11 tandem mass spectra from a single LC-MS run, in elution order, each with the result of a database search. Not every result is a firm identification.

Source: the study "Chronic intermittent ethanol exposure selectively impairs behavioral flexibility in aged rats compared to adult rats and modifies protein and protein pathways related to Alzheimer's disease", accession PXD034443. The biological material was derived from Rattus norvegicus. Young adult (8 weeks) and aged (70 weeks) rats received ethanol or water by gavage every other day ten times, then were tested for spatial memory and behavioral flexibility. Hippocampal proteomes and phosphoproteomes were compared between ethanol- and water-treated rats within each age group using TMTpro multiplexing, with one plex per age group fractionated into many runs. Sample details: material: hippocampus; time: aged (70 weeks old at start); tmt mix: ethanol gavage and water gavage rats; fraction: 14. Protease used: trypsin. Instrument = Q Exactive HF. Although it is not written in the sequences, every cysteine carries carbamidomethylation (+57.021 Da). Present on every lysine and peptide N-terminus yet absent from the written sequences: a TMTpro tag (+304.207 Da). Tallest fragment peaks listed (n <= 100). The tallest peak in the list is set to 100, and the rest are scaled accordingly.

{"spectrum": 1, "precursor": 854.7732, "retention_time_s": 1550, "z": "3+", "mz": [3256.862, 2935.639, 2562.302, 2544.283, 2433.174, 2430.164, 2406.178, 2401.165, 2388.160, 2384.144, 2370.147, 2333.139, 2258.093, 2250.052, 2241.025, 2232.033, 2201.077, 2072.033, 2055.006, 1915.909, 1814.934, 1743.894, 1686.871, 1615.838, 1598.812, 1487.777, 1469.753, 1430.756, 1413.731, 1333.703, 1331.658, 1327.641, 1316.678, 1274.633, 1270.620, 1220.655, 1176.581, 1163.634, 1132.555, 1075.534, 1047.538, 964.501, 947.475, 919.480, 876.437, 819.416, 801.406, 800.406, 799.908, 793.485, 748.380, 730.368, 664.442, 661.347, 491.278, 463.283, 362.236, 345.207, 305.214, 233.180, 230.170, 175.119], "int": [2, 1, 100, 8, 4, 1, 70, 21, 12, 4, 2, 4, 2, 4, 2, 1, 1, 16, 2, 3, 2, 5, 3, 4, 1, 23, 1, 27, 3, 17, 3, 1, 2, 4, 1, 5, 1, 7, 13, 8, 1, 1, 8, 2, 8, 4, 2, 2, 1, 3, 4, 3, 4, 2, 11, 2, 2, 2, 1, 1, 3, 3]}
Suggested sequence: GEP[Oxidation]GSAGAQGPP[Oxidation]GPSGEEGKR - favoured
Measured neutral mass: 2561.298 Da
Peak labels:
ion	m/z
y1	175.12
y3	664.44
y4	793.49
y8	1163.63
y9	1220.66
y10	1333.70
y11	1430.76
y12	1487.78
y13	1615.84
y14	1686.87
y15	1743.89
y16	1814.93
y19	2072.03
y20	2201.08
b1	362.24
b2	491.28
b4	661.35
b5	748.38
b6	819.42
b7	876.44
b8	947.48
b9	1075.53
b10	1132.56
y10-NH3	1316.68
y11-NH3	1413.73
y13-NH3	1598.81
y13-NH3²⁺	799.91
y19-NH3	2055.01
b5-H2O	730.37
b6-H2O	801.41
a2	463.28
a8	919.48
a9	1047.54
precursor	2562.30
tag ion	305.21
y13-NH3²⁺ 13C	800.41

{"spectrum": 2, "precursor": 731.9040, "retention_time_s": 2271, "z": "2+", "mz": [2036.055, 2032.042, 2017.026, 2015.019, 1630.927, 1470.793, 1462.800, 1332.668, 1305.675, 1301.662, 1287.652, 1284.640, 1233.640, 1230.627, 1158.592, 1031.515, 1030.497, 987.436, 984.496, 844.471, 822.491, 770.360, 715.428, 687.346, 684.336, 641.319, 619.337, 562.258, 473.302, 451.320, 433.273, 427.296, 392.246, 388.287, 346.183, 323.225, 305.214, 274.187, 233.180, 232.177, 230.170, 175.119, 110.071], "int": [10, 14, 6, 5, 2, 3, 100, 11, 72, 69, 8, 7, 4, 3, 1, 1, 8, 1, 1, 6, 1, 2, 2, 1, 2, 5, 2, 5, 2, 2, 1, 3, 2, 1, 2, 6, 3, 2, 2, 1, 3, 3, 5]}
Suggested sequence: QADEIEK + a sodium ion in place of a proton (+21.982 Da) (site open) - uncertain
Measured neutral mass: 1461.793 Da
Peak labels:
ion	m/z
y1	451.32
y4	844.47
b1	433.27
b3	619.34
b4	770.36
precursor	1462.80
tag ion	305.21

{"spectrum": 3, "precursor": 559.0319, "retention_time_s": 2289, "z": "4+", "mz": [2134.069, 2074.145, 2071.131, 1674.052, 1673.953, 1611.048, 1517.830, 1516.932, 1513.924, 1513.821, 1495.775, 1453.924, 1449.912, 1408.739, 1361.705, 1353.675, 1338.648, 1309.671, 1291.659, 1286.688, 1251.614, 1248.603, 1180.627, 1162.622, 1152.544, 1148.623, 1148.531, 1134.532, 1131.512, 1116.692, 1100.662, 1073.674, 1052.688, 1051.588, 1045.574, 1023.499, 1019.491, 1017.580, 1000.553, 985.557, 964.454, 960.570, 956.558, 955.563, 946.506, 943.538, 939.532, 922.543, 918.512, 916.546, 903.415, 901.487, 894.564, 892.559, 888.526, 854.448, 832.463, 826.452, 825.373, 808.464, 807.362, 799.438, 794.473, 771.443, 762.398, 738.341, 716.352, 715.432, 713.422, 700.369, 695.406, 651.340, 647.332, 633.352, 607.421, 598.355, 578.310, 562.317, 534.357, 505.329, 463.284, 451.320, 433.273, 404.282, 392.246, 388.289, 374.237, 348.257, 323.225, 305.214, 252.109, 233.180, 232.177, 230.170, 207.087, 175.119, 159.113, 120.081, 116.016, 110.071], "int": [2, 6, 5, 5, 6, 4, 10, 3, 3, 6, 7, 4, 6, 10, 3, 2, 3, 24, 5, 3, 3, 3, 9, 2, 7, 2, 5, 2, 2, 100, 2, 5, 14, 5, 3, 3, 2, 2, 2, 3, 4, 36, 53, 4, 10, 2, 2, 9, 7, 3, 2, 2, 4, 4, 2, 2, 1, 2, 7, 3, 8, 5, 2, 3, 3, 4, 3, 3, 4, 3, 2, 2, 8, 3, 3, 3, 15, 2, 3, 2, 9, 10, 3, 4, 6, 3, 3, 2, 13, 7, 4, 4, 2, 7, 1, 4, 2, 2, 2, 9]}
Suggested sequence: SADCSVEEEPW[Dioxidation]KR - probable
Measured neutral mass: 2232.098 Da
Peak labels:
ion	m/z
y1	175.12
y2	607.42
y4	922.54
y5	1051.59
y6	1180.63
y7	1309.67
y8	1408.74
y9	1495.78
b1	392.25
b2	463.28
b3	578.31
b4	738.34
b5	825.37
y3-NH3	808.46
y6-H2O	1162.62
y7-H2O	1291.66
b5-H2O	807.36
tag ion	305.21

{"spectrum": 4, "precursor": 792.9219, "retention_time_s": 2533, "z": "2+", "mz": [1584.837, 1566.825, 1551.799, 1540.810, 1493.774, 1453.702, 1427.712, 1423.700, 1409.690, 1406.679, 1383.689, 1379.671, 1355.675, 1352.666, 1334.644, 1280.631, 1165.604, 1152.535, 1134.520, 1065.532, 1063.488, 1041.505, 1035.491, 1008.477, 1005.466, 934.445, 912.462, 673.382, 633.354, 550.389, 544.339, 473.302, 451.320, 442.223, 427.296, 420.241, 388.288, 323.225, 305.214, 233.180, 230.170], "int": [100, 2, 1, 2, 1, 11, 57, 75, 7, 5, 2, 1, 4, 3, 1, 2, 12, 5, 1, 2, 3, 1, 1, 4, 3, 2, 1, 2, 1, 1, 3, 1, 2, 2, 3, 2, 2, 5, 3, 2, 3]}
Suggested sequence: DVTYEEAK + a sodium ion in place of a proton (+21.982 Da) (site open) - outside chance
Measured neutral mass: 1583.829 Da
Peak labels:
ion	m/z
y1	451.32
y3	673.38
y7	1165.60
b1	420.24
b5	912.46
b6	1063.49
b7	1134.52
a6	1035.49
precursor	1584.84
tag ion	305.21

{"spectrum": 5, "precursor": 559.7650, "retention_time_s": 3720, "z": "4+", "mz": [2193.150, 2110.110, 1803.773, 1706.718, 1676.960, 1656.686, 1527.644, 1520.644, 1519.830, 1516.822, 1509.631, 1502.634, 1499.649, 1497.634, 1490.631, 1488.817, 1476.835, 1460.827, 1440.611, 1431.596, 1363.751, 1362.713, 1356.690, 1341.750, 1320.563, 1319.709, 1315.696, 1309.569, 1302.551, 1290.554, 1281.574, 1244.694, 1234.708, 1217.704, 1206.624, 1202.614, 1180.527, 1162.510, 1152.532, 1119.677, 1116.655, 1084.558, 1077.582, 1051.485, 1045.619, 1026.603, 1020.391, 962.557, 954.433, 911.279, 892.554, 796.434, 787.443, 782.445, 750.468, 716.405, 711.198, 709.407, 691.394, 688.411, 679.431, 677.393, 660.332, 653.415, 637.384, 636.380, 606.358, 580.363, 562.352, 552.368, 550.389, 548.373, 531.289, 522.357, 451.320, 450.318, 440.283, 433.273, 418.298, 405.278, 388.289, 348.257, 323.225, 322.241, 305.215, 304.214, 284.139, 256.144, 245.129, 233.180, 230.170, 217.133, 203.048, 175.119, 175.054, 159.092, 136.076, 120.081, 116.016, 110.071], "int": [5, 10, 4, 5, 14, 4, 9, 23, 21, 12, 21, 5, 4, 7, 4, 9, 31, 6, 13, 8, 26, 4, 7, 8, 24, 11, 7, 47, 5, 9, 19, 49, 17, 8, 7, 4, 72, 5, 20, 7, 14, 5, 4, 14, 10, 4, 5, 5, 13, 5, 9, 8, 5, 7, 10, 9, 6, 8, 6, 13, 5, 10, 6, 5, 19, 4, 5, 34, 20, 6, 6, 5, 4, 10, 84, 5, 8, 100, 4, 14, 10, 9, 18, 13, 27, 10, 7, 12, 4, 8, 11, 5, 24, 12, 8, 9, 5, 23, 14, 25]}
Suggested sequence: QPWAEPEEMSEEK with a calcium ion in place of two protons (+37.947 Da) (unlocalised) - probable
Taxon: Rattus norvegicus
Measured neutral mass: 2235.031 Da
Peak labels:
ion	m/z
y1	451.32
y2	580.36
y3	709.41
y4	796.43
y10	1520.64
y11	1706.72
y12	1803.77
b1	433.27
b3	716.41
b4	787.44
b5	954.43
b6	1051.49
b7	1180.53
b8	1309.57
b9	1440.61
b10	1527.64
b11	1656.69
y2-H2O	562.35
y3-H2O	691.39
y9-H2O	1431.60
y10-H2O	1502.63
b7-H2O	1162.51
b10-H2O	1509.63
a1	405.28
a3	688.41
a7	1152.53
a8	1281.57
a10	1499.65
int. PW-CO	256.14
int. PW	284.14
W immonium	159.09
tag ion	305.22

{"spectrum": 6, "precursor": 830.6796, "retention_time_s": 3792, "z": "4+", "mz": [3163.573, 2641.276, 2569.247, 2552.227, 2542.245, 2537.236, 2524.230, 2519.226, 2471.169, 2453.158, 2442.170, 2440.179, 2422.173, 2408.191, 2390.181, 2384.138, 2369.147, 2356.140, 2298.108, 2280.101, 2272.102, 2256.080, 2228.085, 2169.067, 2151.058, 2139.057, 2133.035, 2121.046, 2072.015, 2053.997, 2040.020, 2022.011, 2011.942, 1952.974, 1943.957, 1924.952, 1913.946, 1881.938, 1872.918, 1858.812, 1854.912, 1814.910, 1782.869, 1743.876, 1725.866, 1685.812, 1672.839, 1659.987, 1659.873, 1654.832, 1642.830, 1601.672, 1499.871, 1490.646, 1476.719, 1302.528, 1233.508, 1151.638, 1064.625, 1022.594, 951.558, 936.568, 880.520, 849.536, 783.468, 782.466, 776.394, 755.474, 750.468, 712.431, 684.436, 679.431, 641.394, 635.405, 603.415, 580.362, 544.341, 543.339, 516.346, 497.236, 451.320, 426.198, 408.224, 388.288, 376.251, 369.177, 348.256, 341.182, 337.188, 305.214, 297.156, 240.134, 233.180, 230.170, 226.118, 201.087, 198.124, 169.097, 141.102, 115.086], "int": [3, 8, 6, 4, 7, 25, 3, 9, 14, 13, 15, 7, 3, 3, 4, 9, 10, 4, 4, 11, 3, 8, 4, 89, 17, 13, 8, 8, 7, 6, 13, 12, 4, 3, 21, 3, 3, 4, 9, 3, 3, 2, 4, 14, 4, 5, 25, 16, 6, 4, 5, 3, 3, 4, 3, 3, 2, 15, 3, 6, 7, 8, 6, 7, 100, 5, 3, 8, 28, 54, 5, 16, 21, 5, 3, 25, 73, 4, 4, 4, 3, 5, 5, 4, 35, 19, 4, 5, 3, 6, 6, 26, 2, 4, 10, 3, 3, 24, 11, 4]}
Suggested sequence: APAPAAPAAEPQAEAPVASSEQSVAVKE, carrying a calcium ion in place of two protons (+37.947 Da) at an undetermined site - probable
Taxon: Rattus norvegicus
Measured neutral mass: 3318.689 Da
Peak labels:
ion	m/z
y2	580.36
y3	679.43
y4	750.47
y5	849.54
y6	936.57
y7	1064.63
y15	1872.92
y16	1943.96
y17	2072.02
y18	2169.07
y19	2298.11
y20	2369.15
y21	2440.18
y22	2537.24
b1	376.25
b3	544.34
b4	641.39
b5	712.43
b6	783.47
b7	880.52
b8	951.56
b9	1022.59
b10	1151.64
b15	1685.81
b16	1782.87
b17	1881.94
b18	1952.97
b19	2040.02
b21	2256.08
b22	2384.14
b23	2471.17
b25	2641.28
y15-H2O	1854.91
y17-H2O	2054.00
y18-H2O	2151.06
y19-H2O	2280.10
y21-H2O	2422.17
y22-H2O	2519.23
b23-H2O	2453.16
b24-H2O	2552.23
a1	348.26
a3	516.35
a5	684.44
a6	755.47
a21	2228.09
a22	2356.14
int. PA-CO	141.10
int. PA	169.10
int. PQ-CO	198.12
int. AE	201.09
int. PQ	226.12
int. APA	240.13
int. PQA	297.16
int. PAPA	337.19
int. PAAE	369.18
int. PAPAA	408.22
int. AEPQ	426.20
int. AVK	603.42
tag ion	305.21

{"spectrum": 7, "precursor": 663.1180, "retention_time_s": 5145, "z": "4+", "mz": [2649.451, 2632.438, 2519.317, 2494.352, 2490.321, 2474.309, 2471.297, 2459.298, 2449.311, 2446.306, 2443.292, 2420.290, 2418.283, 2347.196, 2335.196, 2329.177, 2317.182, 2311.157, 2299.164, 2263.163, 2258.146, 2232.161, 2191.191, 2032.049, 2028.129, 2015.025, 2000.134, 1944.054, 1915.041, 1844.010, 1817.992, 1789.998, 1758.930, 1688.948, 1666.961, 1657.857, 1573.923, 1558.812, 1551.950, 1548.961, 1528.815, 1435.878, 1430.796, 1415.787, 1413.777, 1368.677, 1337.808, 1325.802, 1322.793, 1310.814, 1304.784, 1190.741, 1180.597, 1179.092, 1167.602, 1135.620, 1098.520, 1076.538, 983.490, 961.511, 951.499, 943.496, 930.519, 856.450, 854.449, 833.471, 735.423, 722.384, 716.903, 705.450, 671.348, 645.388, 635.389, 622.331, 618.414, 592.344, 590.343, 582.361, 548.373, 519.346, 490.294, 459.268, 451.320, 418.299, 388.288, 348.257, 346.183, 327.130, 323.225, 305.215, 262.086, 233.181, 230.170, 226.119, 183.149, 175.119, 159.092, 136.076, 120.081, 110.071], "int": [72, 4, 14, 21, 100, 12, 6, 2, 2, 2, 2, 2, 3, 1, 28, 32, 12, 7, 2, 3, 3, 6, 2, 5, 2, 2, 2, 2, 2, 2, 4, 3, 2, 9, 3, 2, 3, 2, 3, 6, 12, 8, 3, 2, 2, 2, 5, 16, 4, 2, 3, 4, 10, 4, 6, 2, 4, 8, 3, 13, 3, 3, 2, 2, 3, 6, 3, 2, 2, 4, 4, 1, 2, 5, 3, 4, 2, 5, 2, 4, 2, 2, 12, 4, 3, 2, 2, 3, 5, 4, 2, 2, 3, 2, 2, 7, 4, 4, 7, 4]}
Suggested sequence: LTVSWLKDDEPLYIGNR with a sodium ion in place of a proton (+21.982 Da); the site is not settled - probable
Taxon: Rattus norvegicus
Measured neutral mass: 2648.443 Da
Peak labels:
ion	m/z
y1	175.12
y3	346.18
y4	459.27
y5	622.33
y8	961.51
y9	1076.54
y12	1758.93
y14	2032.05
y16	2232.16
b1	418.30
b2	519.35
b3	618.41
b4	705.45
b8	1573.92
b9	1688.95
b10	1817.99
b11	1915.04
b12	2028.13
b13	2191.19
y8-H2O	943.50
y14-NH3	2015.03
a10	1790.00
a12	2000.13
precursor	2649.45
Y immonium	136.08
W immonium	159.09
tag ion	305.22

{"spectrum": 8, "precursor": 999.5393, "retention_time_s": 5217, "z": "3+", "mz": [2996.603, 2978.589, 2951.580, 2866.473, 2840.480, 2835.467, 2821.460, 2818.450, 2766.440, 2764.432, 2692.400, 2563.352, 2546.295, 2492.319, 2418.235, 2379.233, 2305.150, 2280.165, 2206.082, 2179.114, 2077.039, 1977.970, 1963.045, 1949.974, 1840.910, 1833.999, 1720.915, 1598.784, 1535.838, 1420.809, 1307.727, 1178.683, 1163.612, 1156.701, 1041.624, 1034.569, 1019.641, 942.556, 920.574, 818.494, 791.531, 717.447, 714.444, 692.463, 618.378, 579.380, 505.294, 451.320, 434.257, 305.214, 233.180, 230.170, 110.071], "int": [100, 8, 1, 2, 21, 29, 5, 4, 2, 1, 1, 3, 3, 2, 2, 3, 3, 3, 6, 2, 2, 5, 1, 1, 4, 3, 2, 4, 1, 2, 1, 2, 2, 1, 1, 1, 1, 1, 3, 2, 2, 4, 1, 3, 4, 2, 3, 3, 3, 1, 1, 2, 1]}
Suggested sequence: EAIVTSEELGQDLEHVEVLQK plus a sodium ion in place of a proton (+21.982 Da), site not determined - probable
Measured neutral mass: 2995.596 Da
Peak labels:
ion	m/z
y1	451.32
y2	579.38
y3	692.46
y4	791.53
y5	920.57
y6	1019.64
y7	1156.70
y10	1535.84
y12	1720.92
y13	1834.00
y14	1963.05
y16	2179.11
y17	2280.17
y18	2379.23
y19	2492.32
y20	2563.35
b1	434.26
b2	505.29
b3	618.38
b4	717.45
b5	818.49
b7	1034.57
b8	1163.61
b12	1598.78
b14	1840.91
b15	1977.97
b16	2077.04
b17	2206.08
b18	2305.15
b19	2418.24
b20	2546.30
a15	1949.97
precursor	2996.60
H immonium	110.07
tag ion	305.21

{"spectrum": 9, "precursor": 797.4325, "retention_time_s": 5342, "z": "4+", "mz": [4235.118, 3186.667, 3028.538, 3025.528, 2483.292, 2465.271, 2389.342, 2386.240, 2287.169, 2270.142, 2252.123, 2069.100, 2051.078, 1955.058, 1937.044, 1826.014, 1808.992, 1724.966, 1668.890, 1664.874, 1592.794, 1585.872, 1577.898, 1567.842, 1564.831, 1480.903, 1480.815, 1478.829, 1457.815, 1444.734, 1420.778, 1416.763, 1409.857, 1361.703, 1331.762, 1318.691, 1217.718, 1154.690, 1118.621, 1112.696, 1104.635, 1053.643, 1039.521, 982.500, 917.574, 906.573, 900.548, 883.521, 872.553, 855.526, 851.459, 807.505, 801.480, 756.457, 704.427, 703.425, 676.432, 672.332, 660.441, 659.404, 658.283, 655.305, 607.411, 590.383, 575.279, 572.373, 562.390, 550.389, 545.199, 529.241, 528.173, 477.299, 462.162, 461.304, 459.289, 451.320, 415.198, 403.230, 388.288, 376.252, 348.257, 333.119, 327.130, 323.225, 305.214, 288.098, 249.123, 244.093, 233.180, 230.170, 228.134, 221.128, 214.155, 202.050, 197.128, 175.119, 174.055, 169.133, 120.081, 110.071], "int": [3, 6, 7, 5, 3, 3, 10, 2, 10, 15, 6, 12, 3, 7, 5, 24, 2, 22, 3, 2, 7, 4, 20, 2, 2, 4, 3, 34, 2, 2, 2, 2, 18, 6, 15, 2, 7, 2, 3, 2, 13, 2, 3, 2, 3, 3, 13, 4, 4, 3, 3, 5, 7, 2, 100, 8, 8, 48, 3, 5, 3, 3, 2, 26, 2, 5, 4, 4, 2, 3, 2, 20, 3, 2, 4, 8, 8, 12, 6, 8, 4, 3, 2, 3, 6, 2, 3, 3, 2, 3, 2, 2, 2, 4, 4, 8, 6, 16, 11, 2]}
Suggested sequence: ATLNPVW[Dioxidation]NETFVFNLKPGDVER - probable
Taxon: Rattus norvegicus
Measured neutral mass: 3185.701 Da
Peak labels:
ion	m/z
y1	175.12
y3	403.23
y5	575.28
y6	672.33
y7	1104.64
y8	1217.72
y9	1331.76
y10	1478.83
y11	1577.90
y12	1724.97
y13	1826.01
y14	1955.06
y15	2069.10
y16	2287.17
y17	2386.24
y18	2483.29
b1	376.25
b2	477.30
b3	590.38
b4	704.43
b5	801.48
b6	900.55
b7	1118.62
b9	1361.70
y6-NH3	655.31
y13-NH3	1808.99
y14-H2O	1937.04
y15-H2O	2051.08
y16-NH3	2270.14
y18-H2O	2465.27
b2-H2O	459.29
b3-H2O	572.37
b6-NH3	883.52
b10-H2O	1444.73
b11-NH3	1592.79
a1	348.26
a3	562.39
a4	676.43
a6	872.55
int. PV-CO	169.13
int. PV	197.13
int. TF-CO	221.13
int. LN	228.13
int. NE	244.09
int. TF	249.12
int. W[Dioxidation]N	333.12
int. PVW[Dioxidation]	415.20
int. W[Dioxidation]NE	462.16
int. NPVW[Dioxidation]	529.24
int. PVW[Dioxidation]NE	658.28
int. NLK	660.44
int. FNLK	807.51
F immonium	120.08
tag ion	305.21

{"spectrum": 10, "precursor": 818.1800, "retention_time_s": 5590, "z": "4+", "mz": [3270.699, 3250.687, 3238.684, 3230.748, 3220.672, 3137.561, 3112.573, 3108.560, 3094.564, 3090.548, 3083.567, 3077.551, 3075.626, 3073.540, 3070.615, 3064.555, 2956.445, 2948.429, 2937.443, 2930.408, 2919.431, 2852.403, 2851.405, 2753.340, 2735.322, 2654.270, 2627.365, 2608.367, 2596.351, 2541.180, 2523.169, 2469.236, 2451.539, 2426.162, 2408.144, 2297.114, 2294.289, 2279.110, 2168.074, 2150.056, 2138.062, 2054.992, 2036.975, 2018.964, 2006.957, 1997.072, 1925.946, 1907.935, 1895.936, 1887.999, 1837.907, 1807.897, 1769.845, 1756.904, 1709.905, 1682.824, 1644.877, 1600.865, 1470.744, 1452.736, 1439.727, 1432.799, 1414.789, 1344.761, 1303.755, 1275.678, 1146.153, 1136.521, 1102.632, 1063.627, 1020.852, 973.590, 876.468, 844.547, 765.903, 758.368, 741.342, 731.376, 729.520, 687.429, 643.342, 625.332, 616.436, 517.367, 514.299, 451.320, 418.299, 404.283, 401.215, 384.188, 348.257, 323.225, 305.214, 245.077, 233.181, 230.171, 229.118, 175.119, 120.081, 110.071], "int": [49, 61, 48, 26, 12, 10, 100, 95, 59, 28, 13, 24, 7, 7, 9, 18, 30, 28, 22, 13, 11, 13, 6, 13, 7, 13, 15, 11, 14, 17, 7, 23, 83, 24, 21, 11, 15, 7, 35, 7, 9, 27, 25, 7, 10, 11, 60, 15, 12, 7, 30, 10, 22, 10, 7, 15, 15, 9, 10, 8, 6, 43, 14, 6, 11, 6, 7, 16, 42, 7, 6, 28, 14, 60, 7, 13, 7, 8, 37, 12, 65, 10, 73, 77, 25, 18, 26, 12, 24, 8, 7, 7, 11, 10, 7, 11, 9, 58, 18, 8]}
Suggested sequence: LVVLDEELEGVSPDELKDELPER plus a calcium ion in place of two protons (+37.947 Da), site not determined - probable
Taxon: Rattus norvegicus
Measured neutral mass: 3268.691 Da
Peak labels:
ion	m/z
y1	175.12
y3	401.22
y4	514.30
y5	643.34
y6	758.37
y8	1303.76
y9	1432.80
y11	1682.82
y12	1769.85
y14	1925.95
y15	2054.99
y16	2168.07
y17	2297.11
y18	2426.16
y19	2541.18
y20	2654.27
y21	2753.34
y22	2852.40
b1	418.30
b2	517.37
b3	616.44
b4	729.52
b5	844.55
b6	973.59
b7	1102.63
b9	1344.76
b14	1837.91
b18	2627.37
y3-NH3	384.19
y5-H2O	625.33
y6-NH3	741.34
y9-H2O	1414.79
y14-H2O	1907.94
y15-H2O	2036.98
y16-H2O	2150.06
y17-H2O	2279.11
y18-H2O	2408.14
y19-H2O	2523.17
y21-H2O	2735.32
b22-H2O	3077.55
int. LD	229.12
int. DE	245.08
tag ion	305.21

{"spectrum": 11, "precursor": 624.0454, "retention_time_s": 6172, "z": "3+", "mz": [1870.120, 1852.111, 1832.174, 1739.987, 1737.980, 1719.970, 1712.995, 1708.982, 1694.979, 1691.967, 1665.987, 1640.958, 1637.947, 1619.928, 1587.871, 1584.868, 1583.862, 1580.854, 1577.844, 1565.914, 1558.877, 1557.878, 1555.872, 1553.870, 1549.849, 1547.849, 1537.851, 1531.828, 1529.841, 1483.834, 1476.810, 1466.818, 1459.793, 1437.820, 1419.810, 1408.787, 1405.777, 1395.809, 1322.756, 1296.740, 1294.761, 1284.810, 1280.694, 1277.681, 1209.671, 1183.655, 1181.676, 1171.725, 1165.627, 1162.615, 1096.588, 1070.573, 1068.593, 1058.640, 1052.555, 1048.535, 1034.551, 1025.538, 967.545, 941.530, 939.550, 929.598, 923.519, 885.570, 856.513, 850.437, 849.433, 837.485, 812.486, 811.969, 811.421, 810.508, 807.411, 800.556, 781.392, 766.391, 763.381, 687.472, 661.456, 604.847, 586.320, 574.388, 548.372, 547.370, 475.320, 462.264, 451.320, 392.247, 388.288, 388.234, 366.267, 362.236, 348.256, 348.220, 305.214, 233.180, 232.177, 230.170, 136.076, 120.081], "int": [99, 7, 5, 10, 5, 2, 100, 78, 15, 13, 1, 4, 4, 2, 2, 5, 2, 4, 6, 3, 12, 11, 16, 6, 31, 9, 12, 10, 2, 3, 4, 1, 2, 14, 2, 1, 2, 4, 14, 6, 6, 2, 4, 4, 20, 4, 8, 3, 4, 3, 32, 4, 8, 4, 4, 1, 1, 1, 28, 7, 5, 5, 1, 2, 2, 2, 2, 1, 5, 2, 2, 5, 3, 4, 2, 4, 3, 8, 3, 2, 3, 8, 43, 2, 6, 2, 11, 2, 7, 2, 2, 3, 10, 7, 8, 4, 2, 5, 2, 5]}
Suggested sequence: unassigned
Measured neutral mass: 1869.114 Da